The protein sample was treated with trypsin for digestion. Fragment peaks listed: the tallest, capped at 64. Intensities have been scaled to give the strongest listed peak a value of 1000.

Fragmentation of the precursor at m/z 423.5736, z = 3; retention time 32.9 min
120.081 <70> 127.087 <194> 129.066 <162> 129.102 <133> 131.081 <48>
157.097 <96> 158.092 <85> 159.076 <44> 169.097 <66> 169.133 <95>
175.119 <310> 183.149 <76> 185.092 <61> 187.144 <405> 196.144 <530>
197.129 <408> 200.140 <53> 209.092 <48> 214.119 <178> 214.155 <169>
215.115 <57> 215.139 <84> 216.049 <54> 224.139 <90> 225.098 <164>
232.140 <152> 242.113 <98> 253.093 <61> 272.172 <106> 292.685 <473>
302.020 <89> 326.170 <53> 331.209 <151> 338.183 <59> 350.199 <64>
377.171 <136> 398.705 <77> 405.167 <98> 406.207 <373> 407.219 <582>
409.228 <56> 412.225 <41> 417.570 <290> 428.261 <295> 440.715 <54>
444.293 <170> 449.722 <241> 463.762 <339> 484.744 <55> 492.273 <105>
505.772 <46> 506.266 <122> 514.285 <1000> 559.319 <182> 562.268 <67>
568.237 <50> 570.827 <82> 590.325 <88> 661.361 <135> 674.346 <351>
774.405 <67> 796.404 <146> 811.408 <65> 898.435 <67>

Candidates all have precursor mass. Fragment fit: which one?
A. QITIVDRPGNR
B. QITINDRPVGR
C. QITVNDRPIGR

It is B, QITINDRPVGR. Count of matched b and y ions: 5 for A, 10 for B and 5 for C.

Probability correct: 99%
Peaks accounted for:
175.119  y1
232.140  y2
331.209  y3
428.261  y4
292.685  y5^2
350.199  y6^2
407.219  y7^2
463.762  y8^2
514.285  y9^2
570.827  y10^2
158.092  y1-NH3
215.115  y2-NH3
796.404  y7-NH3
398.705  y7-NH3^2
505.772  y9-NH3^2
224.139  b2-H2O
326.170  b3-NH3
412.225  b7-H2O^2
214.155  a2
417.570  precursor-H2O^3
129.102  internal VG-CO
157.097  internal VG
169.133  internal PV-CO
187.144  internal IT-CO
197.129  internal PV
215.139  internal IT